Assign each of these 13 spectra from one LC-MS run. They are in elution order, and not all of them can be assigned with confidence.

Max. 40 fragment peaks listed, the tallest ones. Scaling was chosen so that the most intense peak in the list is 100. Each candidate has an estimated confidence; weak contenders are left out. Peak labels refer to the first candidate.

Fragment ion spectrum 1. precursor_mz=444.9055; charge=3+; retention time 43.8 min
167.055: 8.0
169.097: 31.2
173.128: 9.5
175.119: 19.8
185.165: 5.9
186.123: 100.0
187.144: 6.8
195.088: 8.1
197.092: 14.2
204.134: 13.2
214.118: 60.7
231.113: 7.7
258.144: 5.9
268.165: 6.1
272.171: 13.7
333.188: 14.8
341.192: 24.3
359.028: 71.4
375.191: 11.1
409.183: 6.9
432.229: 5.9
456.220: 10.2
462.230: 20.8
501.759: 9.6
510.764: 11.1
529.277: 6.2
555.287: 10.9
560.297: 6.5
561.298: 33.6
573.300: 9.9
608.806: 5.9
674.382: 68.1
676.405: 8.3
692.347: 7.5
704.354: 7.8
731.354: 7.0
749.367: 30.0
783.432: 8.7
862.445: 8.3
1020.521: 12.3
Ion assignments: no ion series assigned
Call: unassigned
Measured neutral mass: 1331.695 Da

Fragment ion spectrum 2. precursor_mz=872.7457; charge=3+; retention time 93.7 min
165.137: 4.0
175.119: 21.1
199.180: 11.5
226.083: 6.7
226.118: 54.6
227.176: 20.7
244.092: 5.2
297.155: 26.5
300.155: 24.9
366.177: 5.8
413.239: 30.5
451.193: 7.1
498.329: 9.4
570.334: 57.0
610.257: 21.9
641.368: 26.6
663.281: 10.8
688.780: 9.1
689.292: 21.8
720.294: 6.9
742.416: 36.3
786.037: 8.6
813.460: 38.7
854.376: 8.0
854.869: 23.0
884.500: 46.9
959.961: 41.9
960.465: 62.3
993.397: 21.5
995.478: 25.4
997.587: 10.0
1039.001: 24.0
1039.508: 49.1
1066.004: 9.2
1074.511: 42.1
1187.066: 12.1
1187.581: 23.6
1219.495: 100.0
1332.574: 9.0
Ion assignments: no ion series assigned
Call: no peptide assigned
Measured neutral mass: 2615.215 Da

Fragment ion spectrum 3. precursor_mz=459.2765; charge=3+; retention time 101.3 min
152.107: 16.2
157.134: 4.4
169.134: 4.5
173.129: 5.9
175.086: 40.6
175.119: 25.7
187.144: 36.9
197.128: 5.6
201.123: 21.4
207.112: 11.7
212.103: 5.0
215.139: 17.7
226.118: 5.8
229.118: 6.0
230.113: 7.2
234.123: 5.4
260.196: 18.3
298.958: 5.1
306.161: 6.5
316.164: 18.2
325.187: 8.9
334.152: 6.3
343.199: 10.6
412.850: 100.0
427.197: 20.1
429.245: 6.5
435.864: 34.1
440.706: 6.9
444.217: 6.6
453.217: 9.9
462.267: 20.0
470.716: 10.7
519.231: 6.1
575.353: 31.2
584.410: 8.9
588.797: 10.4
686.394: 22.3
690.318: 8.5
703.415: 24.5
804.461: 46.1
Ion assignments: no ion series assigned
Call: unknown
Measured neutral mass: 1374.808 Da

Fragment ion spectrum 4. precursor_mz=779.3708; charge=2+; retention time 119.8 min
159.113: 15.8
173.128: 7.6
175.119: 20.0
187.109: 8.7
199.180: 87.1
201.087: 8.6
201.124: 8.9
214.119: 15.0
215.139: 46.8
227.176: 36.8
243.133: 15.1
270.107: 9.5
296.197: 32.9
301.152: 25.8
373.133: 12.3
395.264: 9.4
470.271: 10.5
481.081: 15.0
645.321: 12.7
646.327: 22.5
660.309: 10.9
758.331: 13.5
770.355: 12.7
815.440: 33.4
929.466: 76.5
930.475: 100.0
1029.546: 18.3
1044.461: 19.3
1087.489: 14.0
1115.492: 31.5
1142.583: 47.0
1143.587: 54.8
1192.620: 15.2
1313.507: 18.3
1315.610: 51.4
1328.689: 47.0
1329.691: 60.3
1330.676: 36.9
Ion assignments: no ion series assigned
Call: none found
Measured neutral mass: 1556.727 Da

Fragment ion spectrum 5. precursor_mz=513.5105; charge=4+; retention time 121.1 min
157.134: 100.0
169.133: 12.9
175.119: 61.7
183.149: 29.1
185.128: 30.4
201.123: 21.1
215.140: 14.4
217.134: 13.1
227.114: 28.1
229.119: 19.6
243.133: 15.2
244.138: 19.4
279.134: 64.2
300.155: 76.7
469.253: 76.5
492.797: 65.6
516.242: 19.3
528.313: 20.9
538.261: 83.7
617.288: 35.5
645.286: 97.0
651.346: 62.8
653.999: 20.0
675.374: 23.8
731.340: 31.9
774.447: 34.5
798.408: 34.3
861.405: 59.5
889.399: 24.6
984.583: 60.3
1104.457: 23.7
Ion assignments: no ion series assigned
Call: unidentified
Measured neutral mass: 2050.013 Da

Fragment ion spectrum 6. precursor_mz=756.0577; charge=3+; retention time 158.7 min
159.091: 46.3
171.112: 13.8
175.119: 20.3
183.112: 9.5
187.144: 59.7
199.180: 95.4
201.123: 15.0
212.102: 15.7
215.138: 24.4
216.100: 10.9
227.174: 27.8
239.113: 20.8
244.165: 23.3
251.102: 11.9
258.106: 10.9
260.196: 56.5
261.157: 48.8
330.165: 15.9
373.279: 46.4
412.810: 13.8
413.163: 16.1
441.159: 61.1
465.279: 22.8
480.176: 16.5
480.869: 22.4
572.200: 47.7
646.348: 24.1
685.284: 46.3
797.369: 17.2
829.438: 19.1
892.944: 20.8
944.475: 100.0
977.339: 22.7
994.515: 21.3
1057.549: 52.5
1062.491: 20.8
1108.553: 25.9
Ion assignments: no ion series assigned
Call: unidentified
Measured neutral mass: 2265.151 Da

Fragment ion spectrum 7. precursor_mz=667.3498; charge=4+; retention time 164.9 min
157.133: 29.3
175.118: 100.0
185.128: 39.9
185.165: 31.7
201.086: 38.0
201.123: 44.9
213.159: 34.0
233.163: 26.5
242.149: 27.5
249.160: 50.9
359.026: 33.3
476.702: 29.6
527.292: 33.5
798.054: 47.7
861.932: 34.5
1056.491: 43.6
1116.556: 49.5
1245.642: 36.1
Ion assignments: no ion series assigned
Call: not identified
Measured neutral mass: 2665.370 Da

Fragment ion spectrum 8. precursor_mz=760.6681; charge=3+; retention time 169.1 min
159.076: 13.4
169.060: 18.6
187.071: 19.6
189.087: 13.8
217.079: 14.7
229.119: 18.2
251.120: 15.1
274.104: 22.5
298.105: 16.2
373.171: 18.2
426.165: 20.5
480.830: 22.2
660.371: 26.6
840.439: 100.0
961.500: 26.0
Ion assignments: 840.44 [y8]; 187.07 [b2]; 169.06 [b2-H2O]; 298.11 [b3-H2O]; 426.17 [b4-H2O]; 159.08 [a2]
Call: EGEQYMFFC[Carbamidomethyl]TFPGHSALMK - 60%
Measured neutral mass: 2278.982 Da

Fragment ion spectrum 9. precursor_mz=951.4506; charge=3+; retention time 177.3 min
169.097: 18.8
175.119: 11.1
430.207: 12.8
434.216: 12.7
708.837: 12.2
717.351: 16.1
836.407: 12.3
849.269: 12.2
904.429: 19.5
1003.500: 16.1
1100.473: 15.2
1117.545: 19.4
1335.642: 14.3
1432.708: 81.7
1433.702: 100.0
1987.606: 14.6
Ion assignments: no ion series assigned
Call: unknown
Measured neutral mass: 2851.330 Da
A peptide near this m/z would explain some peaks: QMLDHAAEFGYGVPAFNVNNLEQMR, 3+, precursor 951.11. Ions: 175.12 [y1]; 434.22 [y3]; 904.43 [y7]; 1003.50 [y8]; 1117.55 [y9]; 1335.64 [y11]; 1432.71 [y12]

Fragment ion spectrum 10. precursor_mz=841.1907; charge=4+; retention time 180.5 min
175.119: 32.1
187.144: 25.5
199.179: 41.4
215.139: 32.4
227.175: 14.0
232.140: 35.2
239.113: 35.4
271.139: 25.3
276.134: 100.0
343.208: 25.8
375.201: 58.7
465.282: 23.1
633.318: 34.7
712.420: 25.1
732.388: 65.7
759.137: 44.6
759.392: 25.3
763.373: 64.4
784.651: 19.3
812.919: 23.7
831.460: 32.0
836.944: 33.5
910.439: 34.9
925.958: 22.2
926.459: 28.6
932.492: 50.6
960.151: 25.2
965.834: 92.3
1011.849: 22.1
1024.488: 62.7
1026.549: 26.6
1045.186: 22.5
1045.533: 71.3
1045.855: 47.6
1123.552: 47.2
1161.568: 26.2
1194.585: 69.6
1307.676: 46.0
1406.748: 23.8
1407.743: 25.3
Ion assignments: no ion series assigned
Call: unidentified
Measured neutral mass: 3360.734 Da

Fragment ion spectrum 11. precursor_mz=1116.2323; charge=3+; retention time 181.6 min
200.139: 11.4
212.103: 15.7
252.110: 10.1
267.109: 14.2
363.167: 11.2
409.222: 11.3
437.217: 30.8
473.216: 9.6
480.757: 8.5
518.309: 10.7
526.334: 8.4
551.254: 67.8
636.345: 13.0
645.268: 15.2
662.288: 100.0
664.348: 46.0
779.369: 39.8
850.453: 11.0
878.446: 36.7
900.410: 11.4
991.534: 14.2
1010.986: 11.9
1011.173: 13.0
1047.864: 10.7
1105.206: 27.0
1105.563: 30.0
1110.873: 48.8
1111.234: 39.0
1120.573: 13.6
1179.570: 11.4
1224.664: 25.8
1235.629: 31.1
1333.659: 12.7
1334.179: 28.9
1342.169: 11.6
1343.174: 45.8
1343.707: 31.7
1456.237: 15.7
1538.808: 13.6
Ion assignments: no ion series assigned
Call: not identified
Measured neutral mass: 3345.675 Da

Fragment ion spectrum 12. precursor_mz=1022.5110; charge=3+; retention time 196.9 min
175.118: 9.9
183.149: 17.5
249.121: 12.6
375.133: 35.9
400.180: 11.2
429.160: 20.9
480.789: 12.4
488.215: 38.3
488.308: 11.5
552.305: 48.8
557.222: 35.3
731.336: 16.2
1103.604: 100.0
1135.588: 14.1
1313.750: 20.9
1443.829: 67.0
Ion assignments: no ion series assigned
Call: unknown
Measured neutral mass: 3064.511 Da

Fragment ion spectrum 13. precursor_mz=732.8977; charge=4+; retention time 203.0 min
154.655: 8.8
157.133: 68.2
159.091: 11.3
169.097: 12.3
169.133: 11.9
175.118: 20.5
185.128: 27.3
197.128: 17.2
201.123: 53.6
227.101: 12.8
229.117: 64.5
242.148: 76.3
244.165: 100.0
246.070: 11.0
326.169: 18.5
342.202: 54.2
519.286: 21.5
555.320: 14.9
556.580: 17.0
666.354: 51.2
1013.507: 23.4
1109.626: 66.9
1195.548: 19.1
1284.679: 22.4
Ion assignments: no ion series assigned
Call: not identified
Measured neutral mass: 2927.562 Da

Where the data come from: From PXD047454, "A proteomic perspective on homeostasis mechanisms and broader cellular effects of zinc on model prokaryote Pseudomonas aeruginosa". The sample is from Pseudomonas aeruginosa PAO1. enzyme=trypsin. MS instrument: Q Exactive.